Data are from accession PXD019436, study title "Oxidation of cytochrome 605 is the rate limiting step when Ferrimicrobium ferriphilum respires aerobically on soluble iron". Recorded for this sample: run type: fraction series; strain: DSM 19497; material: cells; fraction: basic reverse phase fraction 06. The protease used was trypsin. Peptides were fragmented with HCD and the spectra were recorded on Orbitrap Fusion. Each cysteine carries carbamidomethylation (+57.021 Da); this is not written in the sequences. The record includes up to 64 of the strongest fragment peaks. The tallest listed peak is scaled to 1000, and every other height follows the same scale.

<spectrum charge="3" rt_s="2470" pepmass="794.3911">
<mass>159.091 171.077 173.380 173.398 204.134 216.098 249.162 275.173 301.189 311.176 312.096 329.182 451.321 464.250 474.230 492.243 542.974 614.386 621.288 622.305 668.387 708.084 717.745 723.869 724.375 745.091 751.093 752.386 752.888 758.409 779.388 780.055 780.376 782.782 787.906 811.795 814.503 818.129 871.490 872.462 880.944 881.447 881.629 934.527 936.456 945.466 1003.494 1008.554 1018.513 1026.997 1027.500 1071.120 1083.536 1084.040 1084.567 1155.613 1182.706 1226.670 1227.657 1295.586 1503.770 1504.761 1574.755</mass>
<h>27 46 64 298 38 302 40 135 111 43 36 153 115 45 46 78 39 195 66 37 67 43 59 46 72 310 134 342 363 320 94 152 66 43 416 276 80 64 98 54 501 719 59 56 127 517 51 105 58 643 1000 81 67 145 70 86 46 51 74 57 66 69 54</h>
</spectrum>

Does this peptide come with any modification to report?
None.

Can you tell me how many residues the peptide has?
Peptide length = 23 residues.

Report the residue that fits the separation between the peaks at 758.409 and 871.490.
The peaks are 113.081 apart, matching leucine or isoleucine (L/I) with residue mass 113.084.

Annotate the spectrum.
y2 204.134
y3 275.173
y8 758.409
y9 871.490
y10 1008.554
y11 1155.613
y12 1226.670
y14 2+ 723.869
y15 1503.770
y15 2+ 752.386
y16 2+ 787.906
y17 2+ 880.944
y18 2+ 945.466
y19 2+ 1026.997
y20 2+ 1083.536
b3 216.098
b4 329.182
b5 492.243
b6 621.288
y16-NH3 2+ 779.388
y18-H2O 2+ 936.456
b4-H2O 311.176
b5-H2O 474.230
a4 301.189
a5 464.250
immonium W 159.091
y14 2+ 13C 724.375
y15 2+ 13C 752.888
y17 2+ 13C 881.447
y19 2+ 13C 1027.500
y20 2+ 13C 1084.040
y15 13C 1504.761

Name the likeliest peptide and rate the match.
SGALYEWAGGYAFHLPTVADAGK
Est. probability: 0.99
Alternatives: none

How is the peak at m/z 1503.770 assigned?
The peak at m/z 1503.770 comes from y15, that is, the last 15 residues (GGYAFHLPTVADAGK), charge 1+.

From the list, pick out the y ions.
y2, y3, y8, y9, y10, y11, y12, y14, y15, y16, y17, y18, y19 and y20.

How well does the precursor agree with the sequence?
theoretical_mz=794.3902; error=+1.1 ppm.